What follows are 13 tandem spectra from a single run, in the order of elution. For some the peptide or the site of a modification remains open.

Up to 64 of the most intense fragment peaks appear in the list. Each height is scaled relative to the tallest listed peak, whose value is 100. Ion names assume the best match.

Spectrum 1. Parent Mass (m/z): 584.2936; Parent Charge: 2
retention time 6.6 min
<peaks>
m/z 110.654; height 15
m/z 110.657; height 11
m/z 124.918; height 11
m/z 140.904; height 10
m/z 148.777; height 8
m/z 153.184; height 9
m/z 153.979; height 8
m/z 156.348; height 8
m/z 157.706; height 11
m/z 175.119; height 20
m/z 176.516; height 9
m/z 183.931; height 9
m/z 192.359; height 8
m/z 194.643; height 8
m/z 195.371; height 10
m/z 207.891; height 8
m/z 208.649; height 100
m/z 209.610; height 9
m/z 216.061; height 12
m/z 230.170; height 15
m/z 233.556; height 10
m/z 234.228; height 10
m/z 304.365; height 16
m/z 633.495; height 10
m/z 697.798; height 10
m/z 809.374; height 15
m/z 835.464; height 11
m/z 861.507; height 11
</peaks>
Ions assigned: no assignments
Top candidate: no reliable match

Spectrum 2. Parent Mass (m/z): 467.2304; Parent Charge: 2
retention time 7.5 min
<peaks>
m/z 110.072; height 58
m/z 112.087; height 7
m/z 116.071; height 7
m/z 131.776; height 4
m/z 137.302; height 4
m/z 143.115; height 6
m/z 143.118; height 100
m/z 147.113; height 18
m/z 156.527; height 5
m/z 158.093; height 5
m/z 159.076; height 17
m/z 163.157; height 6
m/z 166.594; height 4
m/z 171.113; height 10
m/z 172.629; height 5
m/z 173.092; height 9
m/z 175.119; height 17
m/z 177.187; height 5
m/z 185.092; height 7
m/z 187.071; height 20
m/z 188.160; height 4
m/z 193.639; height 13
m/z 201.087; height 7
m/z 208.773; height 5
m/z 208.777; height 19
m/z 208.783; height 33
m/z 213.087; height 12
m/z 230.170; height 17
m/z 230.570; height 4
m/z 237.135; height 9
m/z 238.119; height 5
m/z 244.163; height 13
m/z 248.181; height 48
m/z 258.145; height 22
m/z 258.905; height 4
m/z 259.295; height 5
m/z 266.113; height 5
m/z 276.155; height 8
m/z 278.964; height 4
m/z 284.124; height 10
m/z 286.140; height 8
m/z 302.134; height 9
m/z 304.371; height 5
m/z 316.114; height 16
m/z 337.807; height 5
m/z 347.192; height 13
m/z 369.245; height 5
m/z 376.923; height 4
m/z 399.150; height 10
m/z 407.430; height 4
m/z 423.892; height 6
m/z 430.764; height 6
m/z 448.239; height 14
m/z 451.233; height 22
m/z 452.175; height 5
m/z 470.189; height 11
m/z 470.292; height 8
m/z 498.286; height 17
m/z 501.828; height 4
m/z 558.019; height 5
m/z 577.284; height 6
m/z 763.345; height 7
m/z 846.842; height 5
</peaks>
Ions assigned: no assignments
Top candidate: no peptide assigned

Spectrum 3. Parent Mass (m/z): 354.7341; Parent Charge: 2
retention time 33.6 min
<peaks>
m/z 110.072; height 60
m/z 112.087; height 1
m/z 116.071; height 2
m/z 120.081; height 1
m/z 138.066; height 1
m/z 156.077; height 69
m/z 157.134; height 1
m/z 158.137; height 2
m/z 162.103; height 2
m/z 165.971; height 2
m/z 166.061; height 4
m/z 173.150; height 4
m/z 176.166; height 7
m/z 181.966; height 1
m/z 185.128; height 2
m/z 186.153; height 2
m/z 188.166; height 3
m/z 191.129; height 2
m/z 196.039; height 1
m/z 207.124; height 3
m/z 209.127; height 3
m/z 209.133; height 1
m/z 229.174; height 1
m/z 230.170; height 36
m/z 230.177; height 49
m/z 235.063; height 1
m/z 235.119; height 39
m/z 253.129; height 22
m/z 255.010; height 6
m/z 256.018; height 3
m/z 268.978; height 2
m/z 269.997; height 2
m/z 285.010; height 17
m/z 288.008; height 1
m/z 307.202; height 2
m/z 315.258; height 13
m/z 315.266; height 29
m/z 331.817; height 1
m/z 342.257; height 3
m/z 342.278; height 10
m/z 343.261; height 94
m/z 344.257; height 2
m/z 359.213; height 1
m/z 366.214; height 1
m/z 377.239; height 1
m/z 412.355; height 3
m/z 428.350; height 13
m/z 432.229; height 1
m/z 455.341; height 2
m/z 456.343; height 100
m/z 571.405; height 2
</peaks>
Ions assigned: no assignments
Top candidate: not identified

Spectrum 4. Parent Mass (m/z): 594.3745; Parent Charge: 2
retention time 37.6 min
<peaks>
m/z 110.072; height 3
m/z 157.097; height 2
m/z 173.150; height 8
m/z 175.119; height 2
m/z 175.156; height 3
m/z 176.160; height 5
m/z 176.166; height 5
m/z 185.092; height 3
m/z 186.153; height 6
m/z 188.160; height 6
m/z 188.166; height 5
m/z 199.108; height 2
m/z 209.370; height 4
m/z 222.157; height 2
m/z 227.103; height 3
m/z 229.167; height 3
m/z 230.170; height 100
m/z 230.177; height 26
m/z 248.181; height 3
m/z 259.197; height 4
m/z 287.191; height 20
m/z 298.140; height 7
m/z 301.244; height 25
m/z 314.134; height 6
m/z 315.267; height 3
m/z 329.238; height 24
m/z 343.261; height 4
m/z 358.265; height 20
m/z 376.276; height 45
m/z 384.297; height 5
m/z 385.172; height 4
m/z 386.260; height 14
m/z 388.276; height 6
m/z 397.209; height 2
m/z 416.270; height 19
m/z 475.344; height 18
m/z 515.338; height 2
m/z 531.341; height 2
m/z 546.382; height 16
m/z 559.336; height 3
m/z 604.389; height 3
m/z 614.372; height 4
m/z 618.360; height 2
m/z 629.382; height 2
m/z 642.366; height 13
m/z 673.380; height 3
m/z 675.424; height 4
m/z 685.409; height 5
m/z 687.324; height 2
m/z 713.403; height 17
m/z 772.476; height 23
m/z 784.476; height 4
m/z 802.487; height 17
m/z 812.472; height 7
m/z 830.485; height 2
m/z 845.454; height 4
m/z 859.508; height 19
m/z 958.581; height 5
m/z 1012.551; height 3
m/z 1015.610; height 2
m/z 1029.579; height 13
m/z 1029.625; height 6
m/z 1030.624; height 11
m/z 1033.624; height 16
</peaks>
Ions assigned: whole tag 230.170 | int. PEA 298.140 | a1 301.244 | int. SPE 314.134 | b1 329.238 | y1-H2O 358.265 | y1 376.276 | int. SPEA 385.172 | a2 388.276 | int. PEAV 397.209 | b2 416.270 | y2 475.344 | y3 546.382 | a4 614.372 | b4 642.366 | y4 675.424 | a5 685.409 | b5 713.403 | y5 772.476 | a6 784.476 | b6 812.472 | y6 859.508
Top candidate: (tmt)-VSPEAVK(tmt)
Confidence: 0.90
Modifications: a TMT 6/10/11-plex tag on the N-terminus and a TMT 6/10/11-plex tag on K7 | Elemental formula: C48[13C]8H96N10[15N]2O15 | Intensity explained: 62% | Bond coverage: 6 of 6 | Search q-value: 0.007

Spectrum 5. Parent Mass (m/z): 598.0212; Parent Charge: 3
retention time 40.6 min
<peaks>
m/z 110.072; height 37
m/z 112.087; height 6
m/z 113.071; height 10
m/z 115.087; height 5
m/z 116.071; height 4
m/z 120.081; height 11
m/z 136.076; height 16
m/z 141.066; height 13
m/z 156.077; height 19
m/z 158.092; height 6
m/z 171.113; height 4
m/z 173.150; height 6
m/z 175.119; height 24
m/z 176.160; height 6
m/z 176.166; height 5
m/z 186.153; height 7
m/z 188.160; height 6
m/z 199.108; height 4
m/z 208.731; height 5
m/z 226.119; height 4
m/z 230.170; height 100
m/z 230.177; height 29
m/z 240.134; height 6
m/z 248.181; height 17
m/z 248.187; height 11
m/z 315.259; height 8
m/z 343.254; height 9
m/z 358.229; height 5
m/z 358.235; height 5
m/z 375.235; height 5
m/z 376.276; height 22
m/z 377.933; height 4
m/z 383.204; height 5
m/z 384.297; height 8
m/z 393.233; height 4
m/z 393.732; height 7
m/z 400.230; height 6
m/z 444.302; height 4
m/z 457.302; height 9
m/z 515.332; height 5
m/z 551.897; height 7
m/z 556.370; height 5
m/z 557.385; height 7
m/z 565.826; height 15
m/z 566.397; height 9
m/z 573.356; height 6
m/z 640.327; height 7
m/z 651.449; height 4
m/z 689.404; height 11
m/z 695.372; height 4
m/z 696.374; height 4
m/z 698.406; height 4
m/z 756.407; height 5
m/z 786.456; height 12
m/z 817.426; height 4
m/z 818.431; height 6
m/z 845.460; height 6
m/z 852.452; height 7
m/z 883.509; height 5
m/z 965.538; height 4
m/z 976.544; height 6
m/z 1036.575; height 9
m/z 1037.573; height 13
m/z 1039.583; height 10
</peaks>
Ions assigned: no assignments
Top candidate: unidentified

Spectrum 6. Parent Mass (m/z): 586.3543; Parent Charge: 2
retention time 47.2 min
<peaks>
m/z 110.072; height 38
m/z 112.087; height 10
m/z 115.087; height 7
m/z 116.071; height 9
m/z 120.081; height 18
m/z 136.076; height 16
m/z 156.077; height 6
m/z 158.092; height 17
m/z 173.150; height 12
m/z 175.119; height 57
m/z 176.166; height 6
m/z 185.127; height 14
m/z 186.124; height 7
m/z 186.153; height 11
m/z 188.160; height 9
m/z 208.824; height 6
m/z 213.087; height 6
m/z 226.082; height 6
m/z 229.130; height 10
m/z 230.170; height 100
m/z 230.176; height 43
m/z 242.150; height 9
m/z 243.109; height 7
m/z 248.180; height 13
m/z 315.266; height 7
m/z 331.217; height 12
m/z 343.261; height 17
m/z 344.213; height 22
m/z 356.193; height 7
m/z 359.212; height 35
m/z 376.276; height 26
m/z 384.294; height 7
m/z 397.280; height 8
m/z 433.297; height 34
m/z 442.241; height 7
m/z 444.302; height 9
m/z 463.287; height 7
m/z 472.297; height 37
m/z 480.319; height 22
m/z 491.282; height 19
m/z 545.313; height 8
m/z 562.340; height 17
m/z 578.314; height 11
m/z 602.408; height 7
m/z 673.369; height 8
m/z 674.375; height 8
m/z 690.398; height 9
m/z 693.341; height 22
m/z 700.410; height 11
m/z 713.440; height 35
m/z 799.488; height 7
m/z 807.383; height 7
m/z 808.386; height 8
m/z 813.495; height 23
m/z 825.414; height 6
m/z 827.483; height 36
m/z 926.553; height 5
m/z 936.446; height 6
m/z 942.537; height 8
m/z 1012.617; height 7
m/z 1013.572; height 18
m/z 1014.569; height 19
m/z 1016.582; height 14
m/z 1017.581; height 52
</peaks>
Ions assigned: imm R-NH3 112.087 | y1-NH3 158.092 | y1 175.119 | y2-NH3 229.130 | whole tag 230.170 | a1 331.217 | int. LQN 356.193 | b1 359.212 | y4-NH3 442.241 | a2 444.302 | b2 472.297 | y6 700.410 | b4 713.440 | a5 799.488 | y7 813.495 | b5 827.483 | b6 926.553
Top candidate: (tmt)-EILQNVAR
Confidence: 0.99
Modifications: a TMT 6/10/11-plex tag on the N-terminus | Elemental formula: C48[13C]4H91N14[15N]O15 | Intensity explained: 39% | Bond coverage: 6 of 7 | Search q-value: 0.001

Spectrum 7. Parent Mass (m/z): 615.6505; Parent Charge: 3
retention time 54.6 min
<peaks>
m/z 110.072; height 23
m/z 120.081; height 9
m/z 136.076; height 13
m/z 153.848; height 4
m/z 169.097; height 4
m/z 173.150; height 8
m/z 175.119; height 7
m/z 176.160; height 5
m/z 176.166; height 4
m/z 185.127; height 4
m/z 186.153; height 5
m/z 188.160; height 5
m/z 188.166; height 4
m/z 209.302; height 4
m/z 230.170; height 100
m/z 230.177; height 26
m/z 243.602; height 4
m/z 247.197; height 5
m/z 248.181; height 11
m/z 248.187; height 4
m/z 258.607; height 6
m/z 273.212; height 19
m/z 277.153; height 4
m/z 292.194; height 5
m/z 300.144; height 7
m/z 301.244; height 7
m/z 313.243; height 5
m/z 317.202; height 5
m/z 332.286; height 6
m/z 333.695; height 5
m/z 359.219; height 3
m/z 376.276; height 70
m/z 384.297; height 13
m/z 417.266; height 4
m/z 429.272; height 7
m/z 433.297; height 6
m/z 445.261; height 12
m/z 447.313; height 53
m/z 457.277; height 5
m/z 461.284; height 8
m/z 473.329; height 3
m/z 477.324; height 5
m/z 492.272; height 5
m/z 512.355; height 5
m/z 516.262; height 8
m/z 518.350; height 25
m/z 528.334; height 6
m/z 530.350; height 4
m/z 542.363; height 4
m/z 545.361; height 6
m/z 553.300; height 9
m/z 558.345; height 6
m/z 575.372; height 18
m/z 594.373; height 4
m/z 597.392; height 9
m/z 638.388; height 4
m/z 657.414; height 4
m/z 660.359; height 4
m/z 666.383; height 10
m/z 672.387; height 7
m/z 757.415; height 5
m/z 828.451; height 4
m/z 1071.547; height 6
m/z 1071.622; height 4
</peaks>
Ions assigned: no assignments
Top candidate: unidentified

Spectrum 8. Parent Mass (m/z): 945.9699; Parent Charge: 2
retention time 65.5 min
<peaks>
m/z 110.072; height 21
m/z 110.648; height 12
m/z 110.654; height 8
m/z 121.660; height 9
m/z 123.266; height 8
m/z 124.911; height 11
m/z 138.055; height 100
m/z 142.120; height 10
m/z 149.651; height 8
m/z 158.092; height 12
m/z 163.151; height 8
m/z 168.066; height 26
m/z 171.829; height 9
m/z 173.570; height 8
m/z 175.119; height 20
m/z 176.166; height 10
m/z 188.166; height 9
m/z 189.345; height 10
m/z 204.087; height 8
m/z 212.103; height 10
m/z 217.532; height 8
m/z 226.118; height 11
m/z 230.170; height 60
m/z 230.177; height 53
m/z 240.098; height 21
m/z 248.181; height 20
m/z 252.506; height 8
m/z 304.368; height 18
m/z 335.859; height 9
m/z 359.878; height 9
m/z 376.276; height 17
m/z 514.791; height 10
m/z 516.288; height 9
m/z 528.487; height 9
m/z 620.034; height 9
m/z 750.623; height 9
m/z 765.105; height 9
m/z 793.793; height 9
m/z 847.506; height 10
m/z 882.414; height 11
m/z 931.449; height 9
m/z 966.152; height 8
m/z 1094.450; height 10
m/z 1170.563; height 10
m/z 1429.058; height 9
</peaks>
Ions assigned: no assignments
Top candidate: none found

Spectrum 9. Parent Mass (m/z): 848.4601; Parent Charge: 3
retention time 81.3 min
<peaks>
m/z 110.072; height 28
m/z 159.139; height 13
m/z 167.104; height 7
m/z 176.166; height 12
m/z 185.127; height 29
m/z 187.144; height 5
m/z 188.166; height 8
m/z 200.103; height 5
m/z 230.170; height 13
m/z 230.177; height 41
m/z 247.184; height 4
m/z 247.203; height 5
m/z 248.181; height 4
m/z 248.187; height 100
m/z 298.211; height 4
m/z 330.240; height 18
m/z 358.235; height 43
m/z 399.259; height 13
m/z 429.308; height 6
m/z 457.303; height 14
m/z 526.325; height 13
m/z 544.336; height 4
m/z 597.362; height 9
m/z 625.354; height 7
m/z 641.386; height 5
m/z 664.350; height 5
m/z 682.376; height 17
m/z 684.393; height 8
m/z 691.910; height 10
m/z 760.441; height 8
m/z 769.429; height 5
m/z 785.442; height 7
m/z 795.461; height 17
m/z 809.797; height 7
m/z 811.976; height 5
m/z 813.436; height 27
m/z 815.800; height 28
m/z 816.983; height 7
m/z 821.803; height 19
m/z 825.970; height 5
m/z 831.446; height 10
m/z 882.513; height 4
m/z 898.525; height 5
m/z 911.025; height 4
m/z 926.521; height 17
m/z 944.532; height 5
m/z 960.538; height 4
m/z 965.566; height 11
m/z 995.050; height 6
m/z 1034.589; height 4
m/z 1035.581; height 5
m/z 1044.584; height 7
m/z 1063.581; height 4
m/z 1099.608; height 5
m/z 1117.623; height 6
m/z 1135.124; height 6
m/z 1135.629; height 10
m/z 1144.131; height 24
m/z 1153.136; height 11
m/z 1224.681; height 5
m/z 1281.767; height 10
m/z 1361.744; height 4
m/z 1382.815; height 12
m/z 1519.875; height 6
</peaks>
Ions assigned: no assignments
Top candidate: no reliable match

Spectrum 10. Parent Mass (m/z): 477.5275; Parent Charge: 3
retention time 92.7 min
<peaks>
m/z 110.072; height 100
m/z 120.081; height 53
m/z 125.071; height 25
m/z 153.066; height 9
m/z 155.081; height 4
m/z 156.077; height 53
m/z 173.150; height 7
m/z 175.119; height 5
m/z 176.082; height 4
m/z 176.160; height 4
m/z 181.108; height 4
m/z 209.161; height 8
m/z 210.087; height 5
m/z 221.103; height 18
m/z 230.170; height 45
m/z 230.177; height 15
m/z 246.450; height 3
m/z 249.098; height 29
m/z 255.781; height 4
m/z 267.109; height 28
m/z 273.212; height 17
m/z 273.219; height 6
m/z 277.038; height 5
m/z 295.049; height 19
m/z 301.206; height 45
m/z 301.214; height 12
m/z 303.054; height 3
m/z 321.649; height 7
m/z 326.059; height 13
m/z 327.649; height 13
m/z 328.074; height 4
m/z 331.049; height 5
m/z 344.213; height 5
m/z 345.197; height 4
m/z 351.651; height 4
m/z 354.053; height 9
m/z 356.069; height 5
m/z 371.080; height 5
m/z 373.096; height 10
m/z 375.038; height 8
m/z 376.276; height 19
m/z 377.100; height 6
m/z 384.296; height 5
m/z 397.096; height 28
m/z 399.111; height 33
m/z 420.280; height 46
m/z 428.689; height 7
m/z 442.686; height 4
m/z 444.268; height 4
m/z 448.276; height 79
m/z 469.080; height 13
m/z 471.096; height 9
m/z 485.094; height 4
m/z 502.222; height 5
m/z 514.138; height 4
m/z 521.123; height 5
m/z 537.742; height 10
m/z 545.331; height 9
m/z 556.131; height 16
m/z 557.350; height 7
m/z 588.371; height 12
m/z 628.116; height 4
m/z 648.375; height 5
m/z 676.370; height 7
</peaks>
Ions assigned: no assignments
Top candidate: unassigned

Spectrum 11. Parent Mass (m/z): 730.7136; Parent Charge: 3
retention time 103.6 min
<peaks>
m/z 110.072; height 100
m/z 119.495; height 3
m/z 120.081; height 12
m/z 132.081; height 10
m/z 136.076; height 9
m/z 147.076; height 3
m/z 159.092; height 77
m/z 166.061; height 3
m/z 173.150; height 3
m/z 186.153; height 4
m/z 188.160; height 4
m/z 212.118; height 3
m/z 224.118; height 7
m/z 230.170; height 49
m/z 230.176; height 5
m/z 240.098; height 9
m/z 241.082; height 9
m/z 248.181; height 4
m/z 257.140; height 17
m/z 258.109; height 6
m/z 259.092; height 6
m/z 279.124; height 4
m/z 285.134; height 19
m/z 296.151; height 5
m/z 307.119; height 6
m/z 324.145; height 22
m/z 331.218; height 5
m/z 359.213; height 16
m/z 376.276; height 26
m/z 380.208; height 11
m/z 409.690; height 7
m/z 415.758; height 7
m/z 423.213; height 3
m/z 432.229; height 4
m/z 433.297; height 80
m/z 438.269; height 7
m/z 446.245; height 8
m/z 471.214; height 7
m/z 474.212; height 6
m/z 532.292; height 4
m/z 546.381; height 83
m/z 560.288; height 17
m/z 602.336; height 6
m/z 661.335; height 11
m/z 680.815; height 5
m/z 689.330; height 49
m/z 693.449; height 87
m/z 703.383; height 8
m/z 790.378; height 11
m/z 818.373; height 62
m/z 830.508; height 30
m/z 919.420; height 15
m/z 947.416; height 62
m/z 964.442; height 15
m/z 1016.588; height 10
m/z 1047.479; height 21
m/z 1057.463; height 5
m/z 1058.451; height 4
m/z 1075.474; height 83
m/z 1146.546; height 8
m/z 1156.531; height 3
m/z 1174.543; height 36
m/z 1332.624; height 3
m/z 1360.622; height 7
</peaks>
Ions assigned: imm H 110.072 | imm F 120.081 | imm W 159.092 | whole tag 230.170 | int. EQ-H2O 240.098 | int. EE-H2O 241.082 | int. HF-CO 257.140 | int. EQ 258.109 | int. EE 259.092 | int. HF 285.134 | int. WH-CO 296.151 | int. WH 324.145 | a1 331.218 | b1 359.213 | y1 376.276 | y5²⁺ 415.758 | int. VWH 423.213 | y2 433.297 | b2 446.245 | int. WHF 471.214 | a3 532.292 | y3 546.381 | b3 560.288 | a4 661.335 | b4 689.330 | y4 693.449 | a5 790.378 | b5 818.373 | y5 830.508 | a6 919.420 | b6 947.416 | y6 1016.588 | a7 1047.479 | b7-H2O 1057.463 | b7-NH3 1058.451 | b7 1075.474 | a8 1146.546 | b8-H2O 1156.531 | b8 1174.543 | a9 1332.624 | b9 1360.622
Top candidate: (tmt)-ESNEEEQVWHFLGK(tmt)
Confidence: 0.99
Modifications: a TMT 6/10/11-plex tag on the N-terminus and a TMT 6/10/11-plex tag on K14 | Elemental formula: C93[13C]8H150N22[15N]2O30 | Intensity explained: 89% | Bond coverage: 13 of 13 | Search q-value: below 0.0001

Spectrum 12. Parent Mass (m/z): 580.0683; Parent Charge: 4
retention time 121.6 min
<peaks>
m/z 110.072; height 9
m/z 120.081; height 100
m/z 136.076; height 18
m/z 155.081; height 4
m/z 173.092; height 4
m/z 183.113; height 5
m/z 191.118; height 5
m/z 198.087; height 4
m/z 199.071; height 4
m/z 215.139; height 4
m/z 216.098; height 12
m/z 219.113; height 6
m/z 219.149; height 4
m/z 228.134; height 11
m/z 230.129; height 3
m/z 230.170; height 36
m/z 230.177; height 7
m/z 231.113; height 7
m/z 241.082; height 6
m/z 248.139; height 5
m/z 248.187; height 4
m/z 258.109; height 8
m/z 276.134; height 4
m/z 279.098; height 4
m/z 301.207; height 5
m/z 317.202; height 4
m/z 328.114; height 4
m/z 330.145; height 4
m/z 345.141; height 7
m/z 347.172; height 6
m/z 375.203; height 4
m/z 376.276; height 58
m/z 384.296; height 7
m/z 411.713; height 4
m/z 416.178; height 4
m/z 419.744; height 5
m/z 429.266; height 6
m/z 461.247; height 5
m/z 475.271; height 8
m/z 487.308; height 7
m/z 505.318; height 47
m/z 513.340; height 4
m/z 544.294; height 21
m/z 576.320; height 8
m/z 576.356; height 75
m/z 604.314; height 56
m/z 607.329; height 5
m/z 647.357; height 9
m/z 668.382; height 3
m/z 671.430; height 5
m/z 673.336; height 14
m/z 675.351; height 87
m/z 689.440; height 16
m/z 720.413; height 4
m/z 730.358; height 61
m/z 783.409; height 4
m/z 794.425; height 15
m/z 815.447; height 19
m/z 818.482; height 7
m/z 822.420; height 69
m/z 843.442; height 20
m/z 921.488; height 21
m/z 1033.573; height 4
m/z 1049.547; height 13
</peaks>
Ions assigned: no assignments
Top candidate: unassigned

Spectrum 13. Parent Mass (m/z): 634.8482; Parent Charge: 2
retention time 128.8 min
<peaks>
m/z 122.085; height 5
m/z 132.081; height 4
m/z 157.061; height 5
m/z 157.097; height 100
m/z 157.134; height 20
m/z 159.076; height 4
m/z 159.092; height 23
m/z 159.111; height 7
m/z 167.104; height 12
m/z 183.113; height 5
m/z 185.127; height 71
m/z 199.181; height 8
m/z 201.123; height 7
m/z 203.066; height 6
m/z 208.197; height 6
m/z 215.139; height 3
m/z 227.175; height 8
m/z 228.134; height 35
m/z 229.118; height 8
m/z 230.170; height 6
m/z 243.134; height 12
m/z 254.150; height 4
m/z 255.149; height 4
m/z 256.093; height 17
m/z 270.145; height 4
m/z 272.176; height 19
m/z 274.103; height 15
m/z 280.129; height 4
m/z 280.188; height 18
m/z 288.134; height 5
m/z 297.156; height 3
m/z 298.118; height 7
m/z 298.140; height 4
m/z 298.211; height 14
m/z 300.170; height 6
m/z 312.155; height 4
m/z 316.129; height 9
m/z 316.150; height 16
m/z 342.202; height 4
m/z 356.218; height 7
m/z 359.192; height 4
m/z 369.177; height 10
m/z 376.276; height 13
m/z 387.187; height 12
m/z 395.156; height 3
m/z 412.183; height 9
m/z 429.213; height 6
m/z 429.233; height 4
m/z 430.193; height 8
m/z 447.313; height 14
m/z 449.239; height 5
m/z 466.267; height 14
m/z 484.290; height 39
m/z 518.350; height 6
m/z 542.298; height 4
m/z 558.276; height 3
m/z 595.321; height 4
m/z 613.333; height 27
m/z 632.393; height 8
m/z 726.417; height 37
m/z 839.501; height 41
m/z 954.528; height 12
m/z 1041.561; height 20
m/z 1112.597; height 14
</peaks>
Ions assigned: no assignments
Top candidate: unassigned

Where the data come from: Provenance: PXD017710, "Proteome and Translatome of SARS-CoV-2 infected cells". The specimen is from Homo sapiens. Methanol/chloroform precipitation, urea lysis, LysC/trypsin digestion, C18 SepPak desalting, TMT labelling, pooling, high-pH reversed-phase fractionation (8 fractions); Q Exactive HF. The proteins had been digested by trypsin. How were the spectra acquired? On Q Exactive HF, using HCD.